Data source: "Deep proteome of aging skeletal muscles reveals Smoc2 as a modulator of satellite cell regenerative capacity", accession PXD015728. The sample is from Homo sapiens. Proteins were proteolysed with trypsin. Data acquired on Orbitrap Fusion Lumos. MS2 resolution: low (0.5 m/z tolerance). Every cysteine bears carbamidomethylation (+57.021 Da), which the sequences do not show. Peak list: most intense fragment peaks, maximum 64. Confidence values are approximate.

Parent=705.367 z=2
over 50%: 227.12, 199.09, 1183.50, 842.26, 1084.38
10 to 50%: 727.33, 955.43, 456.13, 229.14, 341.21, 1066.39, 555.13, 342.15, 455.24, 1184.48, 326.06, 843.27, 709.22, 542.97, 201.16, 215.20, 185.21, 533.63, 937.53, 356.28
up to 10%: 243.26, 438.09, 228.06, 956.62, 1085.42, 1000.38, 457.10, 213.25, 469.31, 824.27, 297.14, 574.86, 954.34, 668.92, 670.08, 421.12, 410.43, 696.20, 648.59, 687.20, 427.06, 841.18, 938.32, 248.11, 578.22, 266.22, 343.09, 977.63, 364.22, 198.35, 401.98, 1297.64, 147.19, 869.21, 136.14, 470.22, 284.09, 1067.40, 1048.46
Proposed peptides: {"KDPDQPADSVPLK": "weak", "LETKPCQPLSVH with an M+1 precursor": "very weak"}
Another sequence also explains some of the peaks.
Precursor neutral mass: 1408.719 Da
Peak assignments for the first candidate: y1 +K 147.19 | y5 542.97 | b3 +KDP 341.21 | y7-H2O++ 356.28 | b2-NH3 227.12 | b4-H2O 438.09 | b4 or y4 456.13 | prec-H2O++ 696.20